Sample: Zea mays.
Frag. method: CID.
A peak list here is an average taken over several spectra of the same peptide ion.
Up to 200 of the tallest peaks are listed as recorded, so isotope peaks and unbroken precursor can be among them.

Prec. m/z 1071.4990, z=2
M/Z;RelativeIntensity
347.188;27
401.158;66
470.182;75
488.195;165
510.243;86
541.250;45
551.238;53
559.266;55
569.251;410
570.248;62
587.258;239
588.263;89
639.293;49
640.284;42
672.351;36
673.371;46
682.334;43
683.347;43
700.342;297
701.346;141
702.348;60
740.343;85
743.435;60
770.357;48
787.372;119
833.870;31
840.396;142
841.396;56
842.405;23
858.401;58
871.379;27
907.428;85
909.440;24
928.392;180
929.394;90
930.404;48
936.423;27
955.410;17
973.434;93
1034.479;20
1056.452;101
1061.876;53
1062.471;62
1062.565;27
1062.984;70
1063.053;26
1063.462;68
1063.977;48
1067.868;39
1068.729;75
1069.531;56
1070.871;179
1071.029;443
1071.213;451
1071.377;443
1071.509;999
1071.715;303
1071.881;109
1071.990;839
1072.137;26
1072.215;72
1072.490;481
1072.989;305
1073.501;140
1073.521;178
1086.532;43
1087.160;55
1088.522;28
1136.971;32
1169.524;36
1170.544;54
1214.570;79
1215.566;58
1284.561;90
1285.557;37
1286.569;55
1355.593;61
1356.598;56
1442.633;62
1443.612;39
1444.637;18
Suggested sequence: N[Deamidated]GVESVISADLQGMTEYEAK - almost certain, 99%
Mods: deamidation on N1; Calculated monoisotopic mass: 2140.9834 Da; Matched intensity: 38%; Stretches of unproven order: N1-E4, E18-K20
Marked peaks: 569.251 -> b6-H2O; 700.342 -> b7; 587.258 -> b6; 928.392 -> y8; 488.195 -> b5; 840.396 -> b9-H2O; 701.346 -> b7 M+1; 787.372 -> b8; 1056.452 -> y9; 973.434 -> b10; 1284.561 -> y11; 929.394 -> y8 M+1; 588.263 -> b6 M+1; 510.243 -> y4; 740.343 -> y6; 1214.570 -> b12; 470.182 -> b5-H2O; 1062.984 -> precursor-H2O++ M+1; 401.158 -> b4; 1062.471 -> precursor-H2O++; 570.248 -> b6-H2O M+1; 1442.633 -> y13; 1355.593 -> y12; 702.348 -> b7 M+2; 858.401 -> b9; 1215.566 -> b12 M+1; 1356.598 -> y12 M+1; 841.396 -> b9-H2O M+1; 1286.569 -> y11 M+2; 559.266 -> a6; 639.293 -> y5; 770.357 -> b8-NH3; 930.404 -> y8 M+2; 682.334 -> b7-H2O; 1086.532 -> b11; 1443.612 -> y13 M+1; 1285.557 -> y11 M+1; 1169.524 -> y10; 672.351 -> a7; 347.188 -> y3; 871.379 -> y7; 842.405 -> b9-H2O M+2; 1444.637 -> y13 M+2; 955.410 -> b10-H2O